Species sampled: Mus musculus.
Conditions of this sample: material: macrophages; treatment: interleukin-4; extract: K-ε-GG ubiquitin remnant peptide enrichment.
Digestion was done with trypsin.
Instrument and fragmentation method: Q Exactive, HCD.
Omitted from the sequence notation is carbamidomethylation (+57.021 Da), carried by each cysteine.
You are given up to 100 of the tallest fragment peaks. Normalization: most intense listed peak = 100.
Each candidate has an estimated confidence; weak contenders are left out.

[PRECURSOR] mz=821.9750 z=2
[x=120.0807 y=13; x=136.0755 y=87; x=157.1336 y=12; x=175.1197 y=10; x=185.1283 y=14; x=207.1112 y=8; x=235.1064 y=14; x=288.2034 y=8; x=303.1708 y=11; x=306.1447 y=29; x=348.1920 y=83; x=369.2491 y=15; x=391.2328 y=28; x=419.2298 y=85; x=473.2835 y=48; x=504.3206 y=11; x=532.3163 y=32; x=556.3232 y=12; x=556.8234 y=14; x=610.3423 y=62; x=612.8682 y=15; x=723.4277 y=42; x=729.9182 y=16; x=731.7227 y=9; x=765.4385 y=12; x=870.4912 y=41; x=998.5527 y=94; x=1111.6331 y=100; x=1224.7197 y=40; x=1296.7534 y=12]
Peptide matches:
1. LAYAIIQFLHGQLR | 99%
Modified residues: none
Elemental formula: C78H123N21O18
Theoretical neutral mass: 1641.9355 Da
Backbone bonds with an ion: 12 of 13
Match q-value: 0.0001
Protein: Small glutamine-rich tetratricopeptide repeat-containing protein alpha (Sgta, Q8BJU0)
Position in protein: 7-20
Measured neutral mass: 1641.935 Da
Residues whose order the peaks leave open: G11-Q12
Fragment matches: imm F = 120.0807 | imm Y = 136.0755 | a2 = 157.1336 | y1 = 175.1197 | b2 = 185.1283 | internal-AY-CO = 207.1112 | internal-AY = 235.1064 | y2 = 288.2034 | internal-AYA = 306.1447 | b3 = 348.1920 | a4 = 391.2328 | b4 = 419.2298 | y4 = 473.2835 | a5 = 504.3206 | b5 = 532.3163 | y9²⁺ = 556.3232 | y9²⁺+i = 556.8234 | y5 = 610.3423 | y10²⁺ = 612.8682 | y6 = 723.4277 | y12²⁺ = 729.9182 | y13²⁺ = 765.4385 | y7 = 870.4912 | y8 = 998.5527 | y9 = 1111.6331 | y10 = 1224.7197